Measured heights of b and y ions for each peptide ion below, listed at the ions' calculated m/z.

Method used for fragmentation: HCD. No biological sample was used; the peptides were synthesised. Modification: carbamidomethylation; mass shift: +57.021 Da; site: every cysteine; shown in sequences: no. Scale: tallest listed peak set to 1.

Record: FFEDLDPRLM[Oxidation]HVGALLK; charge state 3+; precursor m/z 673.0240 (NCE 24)
<peaks>
295.144;0.23 (b2)
424.187;0.06 (b3)
539.214;0.06 (b4)
625.874;1.00 (y11^2)
683.387;0.10 (y12^2)
739.929;0.10 (y13^2)
767.325;0.10 (b6)
797.443;0.23 (y14^2)
861.964;0.74 (y15^2)
935.498;0.10 (y16^2)
</peaks>

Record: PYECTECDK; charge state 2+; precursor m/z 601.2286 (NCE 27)
<peaks>
147.113;0.06 (y1)
261.123;0.40 (b2)
262.140;0.05 (y2)
390.166;0.20 (b3)
422.170;0.11 (y3)
471.171;0.01 (y7^2)
550.197;0.06 (b4)
551.213;0.06 (y4)
552.702;0.10 (y8^2)
651.244;0.02 (b5)
652.261;0.14 (y5)
780.287;0.04 (b6)
812.291;0.37 (y6)
940.318;0.02 (b7)
941.334;1.00 (y7)
1055.344;0.09 (b8)
1104.397;0.59 (y8)
</peaks>

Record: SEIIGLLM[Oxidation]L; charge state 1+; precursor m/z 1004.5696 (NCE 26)
<peaks>
217.082;0.06 (b2)
279.137;0.46 (y2)
330.166;0.25 (b3)
392.221;0.59 (y3)
443.250;0.11 (b4)
500.271;0.59 (b5)
505.305;0.14 (y4)
562.327;0.47 (y5)
613.356;1.00 (b6)
675.411;0.42 (y6)
726.440;0.50 (b7)
788.495;0.10 (y7)
873.475;0.31 (b8)
</peaks>

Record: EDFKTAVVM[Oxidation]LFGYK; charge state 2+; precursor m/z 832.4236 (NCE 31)
<peaks>
147.113;0.18 (y1)
245.077;0.45 (b2)
310.176;0.15 (y2)
367.198;0.38 (y3)
392.145;0.18 (b3)
514.266;0.32 (y4)
519.252;0.07 (b9^2)
520.240;0.09 (b4)
621.288;0.22 (b5)
627.350;0.18 (y5)
636.855;0.24 (y11^2)
692.325;0.15 (b6)
710.389;0.57 (y12^2)
767.902;0.04 (y13^2)
774.385;0.21 (y6)
873.454;0.42 (y7)
890.462;0.09 (b8)
972.522;0.35 (y8)
1037.497;0.06 (b9)
1043.559;0.55 (y9)
1144.607;1.00 (y10)
1150.581;0.04 (b10)
1272.702;0.11 (y11)
1297.650;0.04 (b11)
1419.771;0.03 (y12)
</peaks>

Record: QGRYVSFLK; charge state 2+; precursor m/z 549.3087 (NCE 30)
<peaks>
147.113;0.80 (y1)
260.197;0.31 (y2)
346.180;0.03 (b6^2)
407.265;0.07 (y3)
419.714;0.11 (b7^2)
494.297;0.11 (y4)
604.320;0.09 (b5)
691.352;0.29 (b6)
756.429;0.03 (y6)
838.421;1.00 (b7)
951.505;0.75 (b8)
</peaks>

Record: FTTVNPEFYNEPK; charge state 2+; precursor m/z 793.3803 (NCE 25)
<peaks>
244.166;0.11 (y2)
249.123;0.08 (b2)
350.171;0.07 (b3)
373.208;0.01 (y3)
449.239;0.05 (b4)
487.251;0.04 (y4)
512.243;0.09 (y8^2)
563.282;0.09 (b5)
569.264;0.10 (y9^2)
650.314;0.07 (y5)
669.322;0.02 (y11^2)
797.383;0.07 (y6)
926.425;0.04 (y7)
1023.478;1.00 (y8)
1137.521;0.63 (y9)
1236.589;0.13 (y10)
1337.637;0.13 (y11)
</peaks>

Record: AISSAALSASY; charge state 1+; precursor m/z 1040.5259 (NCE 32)
<peaks>
182.081;0.06 (y1)
185.128;0.18 (b2)
269.113;0.13 (y2)
272.160;0.27 (b3)
340.150;0.04 (y3)
359.193;0.13 (b4)
427.182;0.04 (y4)
430.230;0.68 (b5)
501.267;1.00 (b6)
540.266;0.03 (y5)
614.351;0.16 (b7)
701.383;0.06 (b8)
</peaks>

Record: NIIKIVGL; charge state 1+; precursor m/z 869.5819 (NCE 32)
<peaks>
228.134;1.00 (b2)
288.192;0.03 (y3)
341.218;0.62 (b3)
469.313;0.13 (b4)
529.371;0.19 (y5)
582.397;0.73 (b5)
642.455;0.04 (y6)
681.466;0.21 (b6)
738.487;0.04 (b7)
</peaks>

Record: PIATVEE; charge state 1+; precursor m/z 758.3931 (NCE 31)
<peaks>
211.144;0.68 (b2)
277.103;0.18 (y2)
282.181;1.00 (b3)
376.171;0.07 (y3)
383.229;0.79 (b4)
477.219;0.06 (y4)
482.297;0.17 (b5)
548.256;0.07 (y5)
611.340;0.14 (b6)
</peaks>

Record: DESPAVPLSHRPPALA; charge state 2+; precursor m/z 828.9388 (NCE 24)
<peaks>
245.077;0.04 (b2)
332.109;0.06 (b3)
429.162;0.02 (b4)
468.282;0.12 (y5)
500.199;0.21 (b5)
529.809;0.22 (y10^2)
579.343;0.06 (y11^2)
599.267;0.33 (b6)
624.383;0.06 (y6)
663.388;0.34 (y13^2)
706.904;0.19 (y14^2)
727.873;0.04 (b14^2)
761.442;0.05 (y7)
771.425;0.13 (y15^2)
784.415;0.10 (b15^2)
809.404;0.01 (b8)
848.474;0.08 (y8)
961.558;0.02 (y9)
1033.495;0.01 (b10)
1058.611;1.00 (y10)
1157.679;0.03 (y11)
1189.596;0.06 (b11)
1228.716;0.02 (y12)
1325.769;0.02 (y13)
</peaks>

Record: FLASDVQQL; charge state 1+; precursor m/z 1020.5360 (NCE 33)
<peaks>
132.102;0.08 (y1)
260.160;0.21 (y2)
261.160;1.00 (b2)
332.197;0.40 (b3)
388.219;0.10 (y3)
419.229;0.10 (b4)
534.256;0.54 (b5)
633.324;0.18 (b6)
761.383;0.08 (b7)
889.441;0.03 (b8)
</peaks>

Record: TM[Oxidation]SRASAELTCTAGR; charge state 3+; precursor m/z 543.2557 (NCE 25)
<peaks>
175.119;0.03 (y1)
202.616;0.01 (y4^2)
232.140;0.08 (y2)
249.090;0.05 (b2)
282.632;0.18 (y5^2)
303.178;0.17 (y3)
325.650;0.03 (b6^2)
333.155;0.35 (y6^2)
361.169;0.07 (b7^2)
389.697;0.12 (y7^2)
404.225;0.43 (y4)
425.690;0.58 (b8^2)
482.232;0.37 (b9^2)
532.756;0.36 (b10^2)
533.253;0.16 (y10^2)
564.256;0.96 (y5)
612.771;0.01 (b11^2)
650.293;0.05 (b6)
663.295;0.02 (b12^2)
665.304;1.00 (y6)
690.338;0.24 (y13^2)
721.330;0.16 (b7)
763.856;0.05 (y14^2)
778.388;0.21 (y7)
850.372;0.77 (b8)
907.430;0.02 (y8)
963.456;0.29 (b9)
1064.504;0.08 (b10)
1065.499;0.05 (y10)
</peaks>

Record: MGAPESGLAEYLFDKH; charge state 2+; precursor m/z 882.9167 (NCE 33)
<peaks>
156.077;1.00 (y1)
189.069;0.31 (b2)
260.106;0.20 (b3)
284.172;0.19 (y2)
399.199;0.15 (y3)
546.267;0.15 (y4)
659.351;0.12 (y5)
753.367;0.51 (y13^2)
822.414;0.18 (y6)
951.457;0.14 (y7)
1022.494;0.24 (y8)
1135.578;0.09 (y9)
1192.600;0.14 (y10)
1279.632;0.30 (y11)
1408.674;0.12 (y12)
1505.727;0.09 (y13)
</peaks>

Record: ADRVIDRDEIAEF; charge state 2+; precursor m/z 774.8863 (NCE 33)
<peaks>
166.086;0.12 (y1)
187.071;0.06 (b2)
295.129;0.04 (y2)
343.172;0.17 (b3)
366.166;0.04 (y3)
413.730;0.08 (b7^2)
442.241;0.05 (b4)
471.244;0.64 (b8^2)
535.765;0.38 (b9^2)
555.325;0.08 (b5)
592.307;0.13 (b10^2)
627.826;0.20 (b11^2)
670.352;0.56 (b6)
681.854;1.00 (y11^2)
692.347;0.57 (b12^2)
739.368;0.02 (y12^2)
879.421;0.37 (y7)
941.480;0.02 (b8)
994.448;0.08 (y8)
1107.532;0.07 (y9)
1206.600;0.16 (y10)
</peaks>